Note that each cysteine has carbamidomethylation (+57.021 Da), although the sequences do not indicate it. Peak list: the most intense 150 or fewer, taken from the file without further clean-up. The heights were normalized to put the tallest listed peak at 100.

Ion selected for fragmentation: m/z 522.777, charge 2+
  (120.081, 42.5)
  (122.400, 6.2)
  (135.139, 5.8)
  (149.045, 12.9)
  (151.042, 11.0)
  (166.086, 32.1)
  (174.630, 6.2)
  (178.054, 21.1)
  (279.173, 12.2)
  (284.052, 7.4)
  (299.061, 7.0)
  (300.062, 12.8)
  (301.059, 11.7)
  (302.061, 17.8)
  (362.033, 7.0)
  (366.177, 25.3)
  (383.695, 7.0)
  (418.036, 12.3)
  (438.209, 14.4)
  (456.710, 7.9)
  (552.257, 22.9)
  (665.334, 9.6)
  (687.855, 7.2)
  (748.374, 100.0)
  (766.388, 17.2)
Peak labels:
mz,ion
120.081,imm. F
166.086,y1
279.173,y2
383.695,b7²⁺
438.209,b4
552.257,b5
665.334,b6
748.374,b7-H2O
766.388,b7
Likeliest peptide: HSNVNLTIF, probability 99%
Theoretical neutral mass: 1043.5400 Da; Explained intensity: 59%; Cleavage: one end was not made by the enzyme; Order not fixed by the main ion series: H1-V4

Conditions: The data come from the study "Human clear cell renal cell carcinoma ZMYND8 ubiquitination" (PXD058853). The specimen is from Homo sapiens. The digestion used trypsin. Spectrometer: LTQ Orbitrap Elite. The peak lists were processed by MaxQuant, which moves fragments of known charge to their 1+ m/z.